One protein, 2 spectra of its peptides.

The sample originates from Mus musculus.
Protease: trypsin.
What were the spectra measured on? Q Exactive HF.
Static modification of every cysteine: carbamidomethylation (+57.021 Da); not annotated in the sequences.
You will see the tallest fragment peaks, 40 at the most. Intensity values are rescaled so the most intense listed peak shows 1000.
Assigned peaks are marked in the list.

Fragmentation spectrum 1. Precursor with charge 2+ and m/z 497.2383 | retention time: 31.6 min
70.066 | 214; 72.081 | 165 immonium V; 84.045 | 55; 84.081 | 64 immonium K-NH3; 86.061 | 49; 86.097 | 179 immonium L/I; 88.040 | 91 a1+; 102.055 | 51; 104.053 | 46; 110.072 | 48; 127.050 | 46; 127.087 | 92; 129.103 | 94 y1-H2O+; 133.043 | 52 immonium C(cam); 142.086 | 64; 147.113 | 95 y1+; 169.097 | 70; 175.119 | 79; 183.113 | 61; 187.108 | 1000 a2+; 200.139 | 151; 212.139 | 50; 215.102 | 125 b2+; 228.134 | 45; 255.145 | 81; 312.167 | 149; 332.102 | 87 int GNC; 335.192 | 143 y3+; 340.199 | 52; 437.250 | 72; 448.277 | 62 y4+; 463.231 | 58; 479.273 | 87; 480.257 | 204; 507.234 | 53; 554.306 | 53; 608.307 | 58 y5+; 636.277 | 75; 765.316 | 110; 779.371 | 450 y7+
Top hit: DVGNCISTK
Reliability: high

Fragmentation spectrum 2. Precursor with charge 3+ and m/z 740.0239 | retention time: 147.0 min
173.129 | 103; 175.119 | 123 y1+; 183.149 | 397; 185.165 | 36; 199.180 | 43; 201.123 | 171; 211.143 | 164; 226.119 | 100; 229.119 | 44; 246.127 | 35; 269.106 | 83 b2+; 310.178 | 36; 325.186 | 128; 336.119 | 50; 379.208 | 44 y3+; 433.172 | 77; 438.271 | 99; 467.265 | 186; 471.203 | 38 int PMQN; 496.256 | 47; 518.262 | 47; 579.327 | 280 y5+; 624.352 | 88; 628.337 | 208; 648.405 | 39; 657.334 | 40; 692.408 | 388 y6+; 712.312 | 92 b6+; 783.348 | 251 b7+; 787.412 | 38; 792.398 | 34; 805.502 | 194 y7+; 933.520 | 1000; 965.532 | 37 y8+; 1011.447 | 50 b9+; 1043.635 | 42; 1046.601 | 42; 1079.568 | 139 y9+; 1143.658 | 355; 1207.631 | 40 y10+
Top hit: MHNSLEAPMQNCIISIFGR
Reliability: high

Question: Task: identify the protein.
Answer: Protein 4.2 (Epb42, P49222).

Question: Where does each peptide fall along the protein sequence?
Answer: DVGNCISTK (413-421), MHNSLEAPMQNCIISIFGR (610-628).

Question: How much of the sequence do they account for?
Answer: covered=28; length=691 residues; coverage=4%